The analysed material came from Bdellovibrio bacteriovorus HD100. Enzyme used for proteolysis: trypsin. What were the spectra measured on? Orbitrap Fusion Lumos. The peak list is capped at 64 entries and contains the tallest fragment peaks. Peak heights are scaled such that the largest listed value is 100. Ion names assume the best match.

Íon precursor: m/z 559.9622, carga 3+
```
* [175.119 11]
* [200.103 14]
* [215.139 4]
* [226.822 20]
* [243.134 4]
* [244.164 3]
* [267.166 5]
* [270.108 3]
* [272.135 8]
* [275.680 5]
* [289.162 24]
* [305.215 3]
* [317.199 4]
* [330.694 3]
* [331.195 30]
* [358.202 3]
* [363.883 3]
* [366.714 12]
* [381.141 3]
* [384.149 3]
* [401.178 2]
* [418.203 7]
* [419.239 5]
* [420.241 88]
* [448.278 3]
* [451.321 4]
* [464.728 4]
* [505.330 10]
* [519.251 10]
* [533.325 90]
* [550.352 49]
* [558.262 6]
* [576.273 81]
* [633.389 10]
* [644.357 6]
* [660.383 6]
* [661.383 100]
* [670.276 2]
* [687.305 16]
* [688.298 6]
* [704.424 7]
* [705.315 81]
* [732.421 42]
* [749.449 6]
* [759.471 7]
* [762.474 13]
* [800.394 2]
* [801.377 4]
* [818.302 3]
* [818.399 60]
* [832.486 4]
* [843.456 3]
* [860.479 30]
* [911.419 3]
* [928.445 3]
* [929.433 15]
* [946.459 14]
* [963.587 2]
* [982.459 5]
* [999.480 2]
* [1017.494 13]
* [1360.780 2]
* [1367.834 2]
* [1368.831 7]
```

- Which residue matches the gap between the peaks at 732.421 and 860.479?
  The step is 128.058; glutamine (Q) has residue mass 128.059 and matches it.

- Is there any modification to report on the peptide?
  Yes. What should be reported: a TMTpro tag on the N-terminus.

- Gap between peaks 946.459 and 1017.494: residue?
  A residue mass of 71.037, that of alanine (A), matches the observed gap of 71.035.

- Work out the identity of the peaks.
  175.119,y1
289.162,y2
418.203,y3
519.251,y4
576.273,y5
705.315,y6
818.399,y7
946.459,y8
1017.494,y9
420.241,b1
533.325,b2
661.383,b3
732.421,b4
860.479,b5
272.135,y2-NH3
401.178,y3-NH3
558.262,y5-H2O
687.305,y6-H2O
800.394,y7-H2O
801.377,y7-NH3
928.445,y8-H2O
929.433,y8-NH3
464.728,y8-H2O 2+
999.480,y9-H2O
644.357,b3-NH3
843.456,b5-NH3
505.330,a2
633.389,a3
704.424,a4
832.486,a5
200.103,int. QA
215.139,int. LE-CO
243.134,int. LE
305.215,whole tag

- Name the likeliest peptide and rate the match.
  1. (+304.21)-DLQAQLEGTENR: secure

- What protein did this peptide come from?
  Probable lipoprotein (lemA, Q6MNN7), residues 127 to 138.

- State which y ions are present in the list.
  y1, y2, y3, y4, y5, y6, y7, y8 and y9.